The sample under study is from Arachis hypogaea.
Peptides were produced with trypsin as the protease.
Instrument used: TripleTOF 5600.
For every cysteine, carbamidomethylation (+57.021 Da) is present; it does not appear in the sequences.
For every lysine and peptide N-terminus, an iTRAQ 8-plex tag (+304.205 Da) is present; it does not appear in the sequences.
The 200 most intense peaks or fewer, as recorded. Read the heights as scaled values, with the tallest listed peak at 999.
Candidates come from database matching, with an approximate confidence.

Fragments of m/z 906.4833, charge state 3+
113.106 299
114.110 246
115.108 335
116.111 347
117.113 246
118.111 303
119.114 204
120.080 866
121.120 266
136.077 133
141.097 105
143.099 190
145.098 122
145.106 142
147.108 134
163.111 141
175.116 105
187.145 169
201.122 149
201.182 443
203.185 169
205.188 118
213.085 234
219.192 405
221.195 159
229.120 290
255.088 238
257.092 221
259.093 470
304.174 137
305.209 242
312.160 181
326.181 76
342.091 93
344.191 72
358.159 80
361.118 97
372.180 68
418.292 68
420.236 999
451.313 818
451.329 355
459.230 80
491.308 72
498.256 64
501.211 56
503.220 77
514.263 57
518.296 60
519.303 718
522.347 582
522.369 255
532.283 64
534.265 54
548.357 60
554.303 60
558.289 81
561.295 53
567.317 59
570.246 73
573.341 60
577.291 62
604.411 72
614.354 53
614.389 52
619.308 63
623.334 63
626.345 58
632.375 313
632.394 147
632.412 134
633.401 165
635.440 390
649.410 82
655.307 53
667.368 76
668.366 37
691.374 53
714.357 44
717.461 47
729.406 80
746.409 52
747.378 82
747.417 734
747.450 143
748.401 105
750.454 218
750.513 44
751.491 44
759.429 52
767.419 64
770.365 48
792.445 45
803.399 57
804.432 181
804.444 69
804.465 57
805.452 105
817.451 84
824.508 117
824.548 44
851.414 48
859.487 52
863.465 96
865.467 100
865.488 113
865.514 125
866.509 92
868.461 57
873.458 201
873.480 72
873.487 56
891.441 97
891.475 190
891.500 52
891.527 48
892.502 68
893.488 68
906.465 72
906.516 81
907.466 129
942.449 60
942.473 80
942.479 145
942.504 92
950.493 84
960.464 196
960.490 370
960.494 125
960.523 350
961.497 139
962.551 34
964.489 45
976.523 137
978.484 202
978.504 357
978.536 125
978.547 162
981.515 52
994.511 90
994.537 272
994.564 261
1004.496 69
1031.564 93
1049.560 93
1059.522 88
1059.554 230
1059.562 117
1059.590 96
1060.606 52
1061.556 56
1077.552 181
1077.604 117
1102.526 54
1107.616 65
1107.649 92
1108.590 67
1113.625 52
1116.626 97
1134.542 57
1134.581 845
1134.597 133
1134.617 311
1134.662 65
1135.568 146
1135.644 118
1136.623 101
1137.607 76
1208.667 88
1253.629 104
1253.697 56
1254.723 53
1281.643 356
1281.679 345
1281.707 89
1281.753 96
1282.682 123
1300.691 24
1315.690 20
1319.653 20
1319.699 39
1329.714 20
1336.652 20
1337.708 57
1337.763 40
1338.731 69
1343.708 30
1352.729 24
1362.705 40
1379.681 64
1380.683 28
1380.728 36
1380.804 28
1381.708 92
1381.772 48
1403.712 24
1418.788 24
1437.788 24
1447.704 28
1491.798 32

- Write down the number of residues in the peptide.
  It contains 20 residues.

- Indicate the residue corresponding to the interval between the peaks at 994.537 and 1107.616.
  The gap is 113.079, which matches leucine or isoleucine (L/I), residue mass 113.084.

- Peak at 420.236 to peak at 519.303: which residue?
  The gap equals 99.067 and corresponds to valine (V), which has a residue mass of 99.068.

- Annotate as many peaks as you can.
  451.313 = y1+ +K, 522.347 = y2+ +A, 635.440 = y3+ +L, 750.454 = y4+ +D, 865.488 = y5+ +N[+0.9840], 994.537 = y6+ +E, 1107.616 = y7+ +L, 554.303 = y7++, 1208.667 = y8+ +T, 1337.708 = y9+ +E, 420.236 = b1+ +D, 519.303 = b2+ +V, 632.394 = b3+ +L, 747.417 = b4+ +D, 804.432 = b5+ +G, 891.475 = b6+ +S, 978.504 = b7+ +S, 1077.552 = b8+ +V, 1134.597 = b9+ +G, 1281.679 = b10+ +F, 1380.728 = b11+ +V, 976.523 = y6-H2O+, 1319.699 = y9-H2O+, 1418.788 = y10-H2O+, 614.389 = b3-H2O+, 729.406 = b4-H2O+, 873.458 = b6-H2O+, 960.494 = b7-H2O+, 1059.562 = b8-H2O+, 1362.705 = b11-H2O+, 491.308 = a2+, 1352.729 = a11+, 358.159 = int. LEN[+0.9840], 113.106 = reporter, 114.110 = reporter, 115.108 = reporter, 116.111 = reporter, 117.113 = reporter, 118.111 = reporter, 119.114 = reporter, 121.120 = reporter, 961.497 = b7-H2O+ M+1, 1282.682 = b10+ M+1

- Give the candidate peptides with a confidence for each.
    DVLDGSSVGFVETLEN[+0.9840]DLAK 0.99

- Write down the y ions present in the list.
  y1, y2, y3, y4, y5, y6, y7, y8 and y9.

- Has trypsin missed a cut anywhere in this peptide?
  It has none.